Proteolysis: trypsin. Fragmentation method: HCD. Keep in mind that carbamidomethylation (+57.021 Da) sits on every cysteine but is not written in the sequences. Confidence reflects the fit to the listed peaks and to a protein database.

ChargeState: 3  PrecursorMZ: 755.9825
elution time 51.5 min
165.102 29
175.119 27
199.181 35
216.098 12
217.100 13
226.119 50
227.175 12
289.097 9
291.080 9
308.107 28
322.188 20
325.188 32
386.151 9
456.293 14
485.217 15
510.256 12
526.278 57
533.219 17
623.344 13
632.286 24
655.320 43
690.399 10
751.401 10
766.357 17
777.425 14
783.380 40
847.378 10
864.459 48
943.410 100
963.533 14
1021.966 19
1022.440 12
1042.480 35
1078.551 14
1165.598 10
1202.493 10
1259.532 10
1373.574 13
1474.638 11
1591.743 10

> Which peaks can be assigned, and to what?
ion	m/z
y1 +R	175.119
y2 +F	322.188
y4 +GF	526.278
y5 +E	655.320
y6 +Q	783.380
y7 +C	943.410
y8 +V	1042.480
y10 +GC	1259.532
y12 +GG	1373.574
b2 +FC	308.107
b4 +PQ	533.219
b5 +V	632.286
y6-NH3	766.357
internal-TGG	216.098
internal-PQ	226.119
internal-CQ	289.097
internal-PQV	325.188
internal-CPQ	386.151
internal-CPQV	485.217

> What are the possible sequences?
FCPQVCTGGGCVCQEGFFR
Reliability: firm, 99%

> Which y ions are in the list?
y1, y2, y4, y5, y6, y7, y8, y10 and y12.

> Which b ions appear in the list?
b2, b4 and b5.

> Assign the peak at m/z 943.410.
At m/z 943.410 the ion is y7, which denotes the last 7 residues (CQEGFFR), charge 1+.